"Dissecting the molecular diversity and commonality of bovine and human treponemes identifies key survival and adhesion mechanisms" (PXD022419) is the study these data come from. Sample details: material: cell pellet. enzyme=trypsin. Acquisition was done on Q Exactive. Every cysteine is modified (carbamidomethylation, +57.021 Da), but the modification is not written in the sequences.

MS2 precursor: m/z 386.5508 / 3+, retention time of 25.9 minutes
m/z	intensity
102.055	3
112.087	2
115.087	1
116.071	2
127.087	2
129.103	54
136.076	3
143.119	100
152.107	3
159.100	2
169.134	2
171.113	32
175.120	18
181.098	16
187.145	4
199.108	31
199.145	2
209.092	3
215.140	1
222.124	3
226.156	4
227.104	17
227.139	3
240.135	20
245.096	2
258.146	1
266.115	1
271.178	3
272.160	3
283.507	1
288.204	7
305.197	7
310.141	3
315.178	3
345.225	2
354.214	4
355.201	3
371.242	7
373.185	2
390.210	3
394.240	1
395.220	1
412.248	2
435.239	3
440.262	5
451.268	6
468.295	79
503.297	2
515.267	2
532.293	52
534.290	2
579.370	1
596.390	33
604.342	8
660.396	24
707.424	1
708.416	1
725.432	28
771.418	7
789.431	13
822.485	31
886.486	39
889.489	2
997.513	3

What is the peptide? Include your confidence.
GLTPEKPM(+15.99)IR - very high, 99%

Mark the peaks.
143.119 a2, 468.295 y4-CH4SO, 532.293 y4, 886.486 y7, 596.390 y5-CH4SO, 171.113 b2, 199.108 internal TP, 822.485 y7-CH4SO, 725.432 y6-CH4SO, 240.135 internal EK-H2O, 175.120 y1, 227.104 internal PE, 181.098 internal TP-H2O, 789.431 y6, 288.204 y2, 371.242 y3-CH4SO, 771.418 y6-H2O, 226.156 internal KP, 187.145 internal LT-CO, 272.160 b3, 209.092 internal PE-H2O, 435.239 y3, 355.201 internal PEK, 102.055 immonium E, 271.178 y2-NH3, 245.096 internal PM(+15.99), 112.087 immonium R-NH3, 515.267 y4-NH3, 395.220 y6(2+), 258.146 internal EK, 215.140 internal LT

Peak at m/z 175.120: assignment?
Ion y1 is the peak at m/z 175.120: the last residue (R), charge 1+.

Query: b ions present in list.
b2 and b3.

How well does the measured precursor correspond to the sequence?
Theory gives m/z 386.5498; the error is then +2.7 ppm.

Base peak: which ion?
The identity of the m/z 143.119 peak is a2: the first 2 residues (GL), charge 1+, minus CO.